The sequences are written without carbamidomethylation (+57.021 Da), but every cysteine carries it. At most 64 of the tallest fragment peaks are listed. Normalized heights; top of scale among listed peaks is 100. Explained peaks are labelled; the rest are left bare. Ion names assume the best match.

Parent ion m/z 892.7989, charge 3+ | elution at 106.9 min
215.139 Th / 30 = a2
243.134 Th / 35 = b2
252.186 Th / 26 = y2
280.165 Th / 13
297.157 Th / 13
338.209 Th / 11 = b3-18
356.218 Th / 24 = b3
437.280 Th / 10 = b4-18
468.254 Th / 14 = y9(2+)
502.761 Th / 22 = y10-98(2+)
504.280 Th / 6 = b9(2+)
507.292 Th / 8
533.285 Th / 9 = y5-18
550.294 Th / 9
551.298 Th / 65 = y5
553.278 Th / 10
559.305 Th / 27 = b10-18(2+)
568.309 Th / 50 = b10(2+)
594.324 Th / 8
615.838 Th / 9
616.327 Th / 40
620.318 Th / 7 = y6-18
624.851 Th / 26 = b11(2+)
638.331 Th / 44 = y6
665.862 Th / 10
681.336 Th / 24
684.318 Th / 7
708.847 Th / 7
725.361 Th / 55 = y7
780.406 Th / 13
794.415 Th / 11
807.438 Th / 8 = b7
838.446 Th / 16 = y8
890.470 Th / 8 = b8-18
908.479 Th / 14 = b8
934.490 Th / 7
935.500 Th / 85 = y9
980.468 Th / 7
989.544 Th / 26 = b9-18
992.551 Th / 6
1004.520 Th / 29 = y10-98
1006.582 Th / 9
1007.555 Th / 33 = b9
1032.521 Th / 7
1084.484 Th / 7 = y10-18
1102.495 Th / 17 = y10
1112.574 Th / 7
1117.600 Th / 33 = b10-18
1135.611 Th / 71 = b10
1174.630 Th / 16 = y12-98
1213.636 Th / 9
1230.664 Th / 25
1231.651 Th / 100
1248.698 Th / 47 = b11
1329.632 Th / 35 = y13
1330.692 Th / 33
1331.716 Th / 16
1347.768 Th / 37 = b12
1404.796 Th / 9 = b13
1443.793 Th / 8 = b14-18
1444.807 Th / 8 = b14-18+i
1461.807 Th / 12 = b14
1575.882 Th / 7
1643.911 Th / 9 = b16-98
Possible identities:
- ELLVSQHTVQLVGGLS[Phospho]PLSSPSDTK[Label:2H(4)] [confident]
Mods: phosphorylation on S16 and a SILAC label on K25
Precursor mass error: +1.0 ppm
Intensity explained: 71%
Backbone bonds with an ion: 17 of 24
From protein: Apoptotic chromatin condensation inducer in the nucleus (ACIN1, Q9UKV3)
Protein positions: 463-487
Observed mass: 2675.375 Da

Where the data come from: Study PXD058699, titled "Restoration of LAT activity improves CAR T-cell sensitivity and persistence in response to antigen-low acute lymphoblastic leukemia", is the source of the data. Species of origin: Homo sapiens. Proteolysis: trypsin. Data were collected with HCD fragmentation on Q Exactive HF-X.